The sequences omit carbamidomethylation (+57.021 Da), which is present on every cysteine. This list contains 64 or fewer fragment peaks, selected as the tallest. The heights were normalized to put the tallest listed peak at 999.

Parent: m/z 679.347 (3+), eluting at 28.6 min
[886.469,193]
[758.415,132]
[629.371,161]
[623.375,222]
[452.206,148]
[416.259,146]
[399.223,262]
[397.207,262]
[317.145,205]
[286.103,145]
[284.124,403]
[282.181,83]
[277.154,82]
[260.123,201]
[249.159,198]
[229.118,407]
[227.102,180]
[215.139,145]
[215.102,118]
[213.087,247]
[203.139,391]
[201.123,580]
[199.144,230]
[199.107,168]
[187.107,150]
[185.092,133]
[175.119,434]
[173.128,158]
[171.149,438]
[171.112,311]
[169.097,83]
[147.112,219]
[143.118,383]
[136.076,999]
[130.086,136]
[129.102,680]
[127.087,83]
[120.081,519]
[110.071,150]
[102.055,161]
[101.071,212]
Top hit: DPALLEGDLPEQENVLQR - 0.90
Explained intensity: 24%; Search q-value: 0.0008; Protein match: Perilipin (PLIN1, F6ZV00); Location: 6-23; Neutral mass: 2035.019 Da; Order not fixed by the main ion series: D1-P2, L5-E11, N14-V15, L16-Q17
Marked peaks:
- 175.119: y1
- 416.259: y3
- 629.371: y5
- 758.415: y6
- 886.469: y7
- 213.087: b2
- 284.124: b3
- 397.207: b4
- 185.092: a2
- 101.071: imm. Q
- 102.055: imm. E

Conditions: Source species: Equus caballus. Experimental condition: material: synovial fluid; extract: ProteoMiner depleted. Peptides were produced with trypsin as the protease. Spectrometer: Q Exactive.